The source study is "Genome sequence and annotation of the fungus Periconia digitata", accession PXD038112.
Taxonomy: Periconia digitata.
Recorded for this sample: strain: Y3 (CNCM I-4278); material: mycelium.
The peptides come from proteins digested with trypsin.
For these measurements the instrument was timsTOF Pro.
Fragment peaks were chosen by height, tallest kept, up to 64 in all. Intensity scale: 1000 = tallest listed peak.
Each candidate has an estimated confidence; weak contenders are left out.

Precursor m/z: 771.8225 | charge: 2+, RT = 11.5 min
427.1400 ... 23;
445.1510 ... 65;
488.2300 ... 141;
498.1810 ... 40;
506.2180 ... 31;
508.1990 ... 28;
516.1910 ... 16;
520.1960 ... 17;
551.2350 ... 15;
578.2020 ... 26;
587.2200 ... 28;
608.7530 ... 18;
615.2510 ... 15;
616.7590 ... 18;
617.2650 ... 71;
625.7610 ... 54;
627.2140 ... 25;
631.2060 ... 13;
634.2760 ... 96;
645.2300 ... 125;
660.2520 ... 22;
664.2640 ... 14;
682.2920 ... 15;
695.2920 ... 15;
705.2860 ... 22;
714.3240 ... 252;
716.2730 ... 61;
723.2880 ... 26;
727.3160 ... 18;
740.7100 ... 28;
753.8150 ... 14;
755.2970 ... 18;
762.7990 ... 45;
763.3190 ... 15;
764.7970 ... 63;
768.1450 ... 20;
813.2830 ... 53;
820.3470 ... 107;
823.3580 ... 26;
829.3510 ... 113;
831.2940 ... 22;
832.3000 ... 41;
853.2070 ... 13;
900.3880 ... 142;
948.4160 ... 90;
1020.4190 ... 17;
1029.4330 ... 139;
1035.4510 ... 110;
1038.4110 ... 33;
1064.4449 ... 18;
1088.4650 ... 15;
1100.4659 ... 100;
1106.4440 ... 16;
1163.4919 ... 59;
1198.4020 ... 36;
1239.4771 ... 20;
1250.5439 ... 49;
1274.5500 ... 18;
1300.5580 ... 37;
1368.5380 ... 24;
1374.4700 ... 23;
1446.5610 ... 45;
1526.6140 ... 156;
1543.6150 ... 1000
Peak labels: y4 = 506.2180; y5 +Q = 634.2760; y6 +W = 820.3470; y7 +Q = 948.4160; y8 +S = 1035.4510; y9 +Q = 1163.4919; y10 +S = 1250.5439; y10++ = 625.7610; b4 = 508.1990; b6 +SQ = 723.2880; b10 = 1239.4771; b11 +E = 1368.5380; y10-H2O++ = 616.7590; y10-NH3++ = 617.2650; b5-NH3 = 578.2020; b6-H2O = 705.2860; b8-NH3 = 1020.4190; b9-H2O = 1106.4440; a6 = 695.2920; parent-NH3++ = 763.3190
Proposed sequence: YESQSQWQSDER [confident]
Modifications: none
Precursor mass error: -5.1 ppm
Bond coverage: 9 of 11
Species: Periconia digitata
Precursor neutral mass: 1541.630 Da
Stretches of unproven order: Y1-E2, S9-D10